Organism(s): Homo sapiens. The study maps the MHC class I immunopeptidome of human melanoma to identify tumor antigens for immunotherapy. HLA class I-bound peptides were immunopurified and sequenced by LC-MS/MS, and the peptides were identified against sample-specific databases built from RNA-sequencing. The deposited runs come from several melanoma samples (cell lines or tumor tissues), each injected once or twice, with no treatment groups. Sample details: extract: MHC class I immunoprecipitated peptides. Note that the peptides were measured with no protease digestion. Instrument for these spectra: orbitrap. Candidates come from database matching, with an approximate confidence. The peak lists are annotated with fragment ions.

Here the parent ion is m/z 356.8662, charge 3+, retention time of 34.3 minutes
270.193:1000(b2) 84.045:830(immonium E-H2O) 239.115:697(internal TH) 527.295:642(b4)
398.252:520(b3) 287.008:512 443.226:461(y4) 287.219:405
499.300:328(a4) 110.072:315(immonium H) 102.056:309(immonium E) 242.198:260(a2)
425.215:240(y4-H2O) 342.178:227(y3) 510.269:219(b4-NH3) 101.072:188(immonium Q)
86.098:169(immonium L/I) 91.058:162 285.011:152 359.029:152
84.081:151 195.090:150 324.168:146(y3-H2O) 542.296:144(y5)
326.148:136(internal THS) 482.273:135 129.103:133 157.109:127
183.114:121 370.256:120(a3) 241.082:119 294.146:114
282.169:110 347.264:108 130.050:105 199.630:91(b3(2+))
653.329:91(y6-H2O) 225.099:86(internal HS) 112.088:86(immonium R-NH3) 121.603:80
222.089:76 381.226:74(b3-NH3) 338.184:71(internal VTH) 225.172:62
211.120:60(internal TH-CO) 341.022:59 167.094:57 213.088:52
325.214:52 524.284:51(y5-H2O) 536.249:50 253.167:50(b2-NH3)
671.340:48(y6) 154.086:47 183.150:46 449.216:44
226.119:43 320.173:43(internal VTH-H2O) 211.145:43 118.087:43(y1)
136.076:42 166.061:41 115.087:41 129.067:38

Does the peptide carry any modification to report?
None.

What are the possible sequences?
RLQEVTHSV (prob. 0.99)

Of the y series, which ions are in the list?
y1, y3, y4, y5 and y6.